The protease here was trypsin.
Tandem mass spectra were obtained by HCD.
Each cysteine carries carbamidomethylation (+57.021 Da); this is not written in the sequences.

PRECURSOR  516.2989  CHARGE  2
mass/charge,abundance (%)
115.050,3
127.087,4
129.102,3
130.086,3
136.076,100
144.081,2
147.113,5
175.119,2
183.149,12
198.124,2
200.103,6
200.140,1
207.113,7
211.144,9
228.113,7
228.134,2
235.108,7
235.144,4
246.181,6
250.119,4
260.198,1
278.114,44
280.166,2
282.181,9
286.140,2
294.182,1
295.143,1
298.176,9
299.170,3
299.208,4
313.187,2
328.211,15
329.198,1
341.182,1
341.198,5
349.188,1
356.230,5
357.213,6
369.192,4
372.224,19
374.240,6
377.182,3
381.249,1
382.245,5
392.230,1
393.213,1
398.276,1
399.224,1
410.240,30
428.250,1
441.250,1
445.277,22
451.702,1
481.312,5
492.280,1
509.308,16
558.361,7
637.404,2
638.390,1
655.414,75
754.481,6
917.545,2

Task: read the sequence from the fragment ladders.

The precursor ion (m/z 516.2989, charge 2+) has a neutral mass of 1030.583 Da.

y series, reading in from the C-terminus, initial value water plus a proton (19.018):
y1 147.113: +128.095 = K
y2 246.181: +99.068 = V
y3 374.240: +128.059 = Q
y4 445.277: +71.037 = A
y5 558.361: +113.084 = L/I
y6 655.414: +97.053 = P
y7 754.481: +99.067 = V
y8 917.545: +163.064 = Y
From the final y ion to the whole peptide (MH+): 114.05 = a mass that would fit N, or G + G

b series, N-terminal end first, starting from the mass of a proton (1.007):
b 115.050: +114.043 = a mass that would fit N, or G + G
b 278.114: +163.064 = Y
b 377.182: +99.068 = V

The steps fix <114.043>YVPLAQVK, where a mass stands for residues that they leave open. L = Leu or Ile.

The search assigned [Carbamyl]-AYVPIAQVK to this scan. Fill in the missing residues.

114.043 = [Carbamyl]-A (calculated 114.043)
Its calculated mass is 1030.581 Da, and the precursor gives 1030.583.

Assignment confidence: confident
Ions assigned: {"b1": 115.050, "y1-H2O": 129.102, "y1-NH3": 130.086, "imm(Y)": 136.076, "y1": 147.113, "int(PI-CO)": 183.149, "int(AQ)": 200.103, "int(QV-CO)": 200.140, "int(PI)": 211.144, "int(QV)": 228.134, "y2": 246.181, "a2": 250.119, "b2": 278.114, "int(PIA)": 282.181, "int(AQV)": 299.170, "int(IAQ)": 313.187, "y6^2+": 328.211, "a3": 349.188, "y3-H2O": 356.230, "y3-NH3": 357.213, "y3": 374.240, "b3": 377.182, "int(VPIA)": 381.249, "int(PIAQ)": 410.240, "y4-NH3": 428.250, "y4": 445.277, "int(PIAQV)": 509.308, "y5": 558.361, "y6-NH3": 638.390, "y6": 655.414, "y7": 754.481, "y8": 917.545}